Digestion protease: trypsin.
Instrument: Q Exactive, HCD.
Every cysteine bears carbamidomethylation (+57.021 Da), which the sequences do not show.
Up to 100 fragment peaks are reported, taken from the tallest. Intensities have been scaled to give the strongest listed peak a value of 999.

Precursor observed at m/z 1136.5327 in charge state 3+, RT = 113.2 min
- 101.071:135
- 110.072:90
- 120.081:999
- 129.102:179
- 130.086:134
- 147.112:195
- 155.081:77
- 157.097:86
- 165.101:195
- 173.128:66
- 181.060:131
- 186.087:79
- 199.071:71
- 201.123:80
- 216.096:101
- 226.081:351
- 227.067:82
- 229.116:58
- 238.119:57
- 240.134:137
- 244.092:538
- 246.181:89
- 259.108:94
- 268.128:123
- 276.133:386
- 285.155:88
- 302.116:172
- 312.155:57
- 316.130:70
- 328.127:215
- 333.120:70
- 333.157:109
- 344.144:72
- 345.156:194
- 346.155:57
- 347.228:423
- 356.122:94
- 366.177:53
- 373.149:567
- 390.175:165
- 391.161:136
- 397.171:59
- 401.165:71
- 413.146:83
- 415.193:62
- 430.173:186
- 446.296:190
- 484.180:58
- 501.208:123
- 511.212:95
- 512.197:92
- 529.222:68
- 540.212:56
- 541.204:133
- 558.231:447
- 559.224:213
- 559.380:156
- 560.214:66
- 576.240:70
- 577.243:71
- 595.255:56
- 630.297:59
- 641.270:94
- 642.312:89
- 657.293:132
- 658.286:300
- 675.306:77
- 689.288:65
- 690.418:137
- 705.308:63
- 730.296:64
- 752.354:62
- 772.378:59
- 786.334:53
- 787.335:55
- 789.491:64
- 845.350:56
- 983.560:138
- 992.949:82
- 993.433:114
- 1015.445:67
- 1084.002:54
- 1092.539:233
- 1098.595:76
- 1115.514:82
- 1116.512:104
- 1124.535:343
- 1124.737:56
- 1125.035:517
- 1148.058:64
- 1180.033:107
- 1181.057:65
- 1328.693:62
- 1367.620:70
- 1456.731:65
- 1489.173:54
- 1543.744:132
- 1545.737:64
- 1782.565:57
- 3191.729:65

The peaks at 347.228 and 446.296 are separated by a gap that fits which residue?
The residue mass of valine (V) is 99.068, which matches the gap of 99.068.

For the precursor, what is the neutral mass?
That works out to 3406.576 Da: (m/z − 1.00728) × 3.

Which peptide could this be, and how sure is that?
ENFQGVEDIQPGM[Oxidation]QFQSQTEDGHVMLVTVK
Chance of being right: 0.98

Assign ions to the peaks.
Q immonium (101.071) | H immonium (110.072) | F immonium (120.081) | y1-H2O (129.102) | y1-NH3 (130.086) | y1 (147.112) | int(PG) (155.081) | int(GV) (157.097) | int(VT-CO) (173.128) | int(QG) (186.087) | int(VT) (201.123) | a2 (216.096) | b2-H2O (226.081) | b2-NH3 (227.067) | int(VE) (229.116) | b2 (244.092) | y2 (246.181) | int(FQ) (276.133) | int(QGV) (285.155) | int(PGM[Oxidation]) (302.116) | int(GM[Oxidation]Q) (333.120) | int(FQG) (333.157) | int(VED) (344.144) | y3 (347.228) | b3-H2O (373.149) | int(NFQ) (390.175) | b3 (391.161) | int(GVED) (401.165) | int(QPGM[Oxidation]) (430.173) | y4 (446.296) | b4-H2O (501.208) | b5-H2O (558.231) | y5 (559.380) | b5 (576.240) | int(PGM[Oxidation]QF) (577.243) | b6-H2O (657.293) | b6-NH3 (658.286) | b6 (675.306) | y6 (690.418) | b7-H2O (786.334) | y7 (789.491) | y9 (983.560) | y20-CH4SO 2+ (1092.539) | y10 (1098.595) | y20 2+ (1124.535) | y20 2+ isotope (1125.035) | y12 (1328.693) | y13 (1456.731)